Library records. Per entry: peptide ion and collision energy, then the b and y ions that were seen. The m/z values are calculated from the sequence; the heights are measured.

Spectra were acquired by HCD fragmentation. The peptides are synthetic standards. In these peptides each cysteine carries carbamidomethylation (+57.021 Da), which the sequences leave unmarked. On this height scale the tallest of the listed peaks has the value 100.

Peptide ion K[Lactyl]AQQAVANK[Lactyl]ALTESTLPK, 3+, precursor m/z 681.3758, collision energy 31
147.113 45 y1
244.166 100 y2
272.160 26 b2
300.161 10 b5(2+)
349.695 4 b6(2+)
357.250 9 y3
442.235 1 b8(2+)
480.274 7 y9(2+)
528.278 12 b4
542.293 58 b9(2+)
545.329 12 y5
599.315 28 b5
674.372 25 y6
684.878 5 b12(2+)
698.383 26 b6
749.399 2 b13(2+)
769.420 19 b7
775.420 22 y7
883.463 30 b8
888.504 46 y8
948.507 24 b17(2+)
959.541 5 y9
1083.579 8 b9
1159.657 6 y10
1368.748 1 b12

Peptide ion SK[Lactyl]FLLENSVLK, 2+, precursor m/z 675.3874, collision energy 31
147.113 31 y1
260.197 17 y2
288.155 100 b2
331.200 1 b5(2+)
359.265 6 y3
435.224 62 b3
446.297 9 y4
548.308 9 b4
560.340 25 y5
689.383 17 y6
790.435 1 b6
802.467 45 y7
904.477 1 b7
915.551 53 y8
1062.619 69 y9

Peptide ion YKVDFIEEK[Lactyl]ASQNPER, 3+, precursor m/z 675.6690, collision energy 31
175.119 65 y1
292.166 11 b2
304.162 11 y2
327.168 5 b5(2+)
365.678 3 y6(2+)
391.234 12 b3
401.214 59 y3
506.261 15 b4
515.257 76 y4
612.811 8 b9(2+)
643.316 17 y5
653.329 22 b5
686.839 4 y11(2+)
730.348 77 y6
755.875 4 b12(2+)
766.413 9 b6
801.385 100 y7
861.423 5 b14(2+)
867.421 47 y14(2+)
895.456 12 b7
925.944 7 b15(2+)
1024.499 7 b8
1130.544 7 y9
1224.615 3 b9
1259.586 5 y10
1382.684 1 b11

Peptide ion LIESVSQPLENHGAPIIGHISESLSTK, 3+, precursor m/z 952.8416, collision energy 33
147.113 31 y1
227.175 76 b2
335.193 16 y3
356.218 15 b3
443.250 16 b4
535.309 21 y5
674.349 10 b12(2+)
751.383 39 y7
864.467 13 y8
880.968 12 y17(2+)
1001.526 10 y9
1050.558 100 y20(2+)
1058.548 45 y10
1158.103 52 y22(2+)
1171.632 16 y11
1207.637 12 y23(2+)
1251.153 18 y24(2+)
1315.675 18 y25(2+)
1381.769 54 y13
1509.827 34 y15

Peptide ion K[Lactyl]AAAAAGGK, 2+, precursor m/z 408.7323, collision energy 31
147.113 100 y1
204.134 21 y2
243.140 1 b5(2+)
261.156 12 y3
272.160 43 b2
332.193 55 y4
335.680 7 b8(2+)
403.230 3 y5
414.235 4 b4
474.267 15 y6
485.272 19 b5
613.330 45 b7
670.352 8 b8

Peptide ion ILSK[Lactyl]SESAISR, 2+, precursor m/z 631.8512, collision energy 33
175.119 19 y1
227.175 17 b2
262.151 6 y2
301.181 2 b5(2+)
314.207 5 b3
375.193 3 y7(2+)
375.235 5 y3
446.272 6 y4
475.251 4 y8(2+)
518.767 9 y9(2+)
533.304 15 y5
575.309 2 y10(2+)
662.347 18 y6
749.379 75 y7
949.495 21 y8
1036.527 100 y9
1149.611 13 y10

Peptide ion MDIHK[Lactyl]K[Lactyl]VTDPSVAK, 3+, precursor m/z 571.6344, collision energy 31
147.113 55 y1
159.113 4 y3(2+)
218.150 25 y2
247.075 15 b2
317.218 6 y3
349.171 4 b5(2+)
404.250 6 y4
449.229 22 b6(2+)
498.763 4 b7(2+)
501.303 100 y5
549.287 10 b8(2+)
606.800 8 b9(2+)
616.330 9 y6
677.372 13 y11(2+)
697.334 16 b5
717.378 34 y7
733.914 11 y12(2+)
791.428 6 y13(2+)
816.446 15 y8
897.450 24 b6
996.518 6 b7
1016.562 6 y9
1212.593 2 b9
1216.678 4 y10
1353.737 2 y11

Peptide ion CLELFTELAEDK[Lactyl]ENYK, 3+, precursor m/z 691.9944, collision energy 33
147.113 42 y1
310.176 18 y2
424.219 25 y3
553.262 32 y4
753.378 30 y5
868.405 63 y6
997.447 84 y7
1068.484 100 y8
1181.568 18 y9

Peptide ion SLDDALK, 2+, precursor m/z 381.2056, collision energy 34
147.113 95 y1
201.123 24 b2
260.197 62 y2
316.150 9 b3
331.234 46 y3
446.261 29 y4
561.288 100 y5
674.372 11 y6

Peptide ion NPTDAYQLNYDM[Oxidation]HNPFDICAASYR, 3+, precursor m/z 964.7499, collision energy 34
175.119 100 y1
212.103 96 b2
313.151 28 b3
425.214 26 y3
428.178 30 b4
496.251 22 y4
499.215 26 b5
567.289 15 y5

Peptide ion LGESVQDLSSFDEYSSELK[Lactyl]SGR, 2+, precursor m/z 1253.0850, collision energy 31
171.113 1 b2
175.119 100 y1
232.140 11 y2
319.172 21 y3
387.187 14 b4
486.256 14 b5
519.289 17 y4
614.314 9 b6
632.373 17 y5
729.341 9 b7
832.376 3 y14(2+)
842.425 5 b8
929.457 8 b9
935.479 24 y8
1098.543 12 y9
1137.518 3 b20(2+)
1227.585 4 y10
1342.612 10 y11
1489.681 16 y12
1576.713 15 y13
1663.745 31 y14
1776.829 3 y15
1891.856 2 y16

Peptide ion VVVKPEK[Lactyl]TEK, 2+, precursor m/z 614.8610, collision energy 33
147.113 6 y1
199.144 42 b2
276.155 2 y2
298.213 5 b3
377.203 2 y3
402.211 4 y6(2+)
466.258 13 y7(2+)
515.793 7 y8(2+)
565.327 6 y9(2+)
577.319 7 y4
706.362 3 y5
803.415 100 y6
931.509 27 y7
1030.578 32 y8
1082.609 2 b9
1129.646 2 y9